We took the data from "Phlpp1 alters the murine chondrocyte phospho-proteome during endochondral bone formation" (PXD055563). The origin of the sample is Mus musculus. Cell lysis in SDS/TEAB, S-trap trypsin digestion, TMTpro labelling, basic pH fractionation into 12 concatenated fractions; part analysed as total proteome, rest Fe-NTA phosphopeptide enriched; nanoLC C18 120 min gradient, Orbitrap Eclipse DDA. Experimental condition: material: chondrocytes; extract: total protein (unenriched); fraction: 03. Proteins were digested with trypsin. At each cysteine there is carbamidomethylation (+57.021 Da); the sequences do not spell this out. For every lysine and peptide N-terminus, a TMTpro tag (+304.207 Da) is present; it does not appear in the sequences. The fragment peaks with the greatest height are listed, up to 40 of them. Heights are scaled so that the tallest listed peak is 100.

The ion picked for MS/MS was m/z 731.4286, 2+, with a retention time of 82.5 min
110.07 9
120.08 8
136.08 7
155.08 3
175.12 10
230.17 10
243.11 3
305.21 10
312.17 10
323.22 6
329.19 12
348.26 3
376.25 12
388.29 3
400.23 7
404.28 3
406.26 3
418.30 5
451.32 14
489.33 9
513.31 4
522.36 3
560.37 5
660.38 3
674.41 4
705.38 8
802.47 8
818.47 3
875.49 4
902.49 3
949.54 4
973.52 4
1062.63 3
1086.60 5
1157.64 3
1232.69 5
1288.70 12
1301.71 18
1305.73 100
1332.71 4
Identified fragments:
- 329.19: y3
- 376.25: b1
- 175.12: y1
- 305.21: tag ion
- 312.17: y3-NH3
- 489.33: b2
- 802.47: b5
- 120.08: imm F
- 400.23: y4
- 1086.60: y10
- 560.37: b3
- 674.41: b4
- 513.31: y5
- 973.52: y9
- 949.54: b6
- 348.26: a1
- 1062.63: b7
- 660.38: y6
- 902.49: y8
Best hit: ALANQFLAPGR (prob. 99%)
Modifications: only the fixed ones | Calculated mass: 1460.8424 Da | Matched intensity: 35% | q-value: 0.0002 | Precursor neutral mass: 1460.843 Da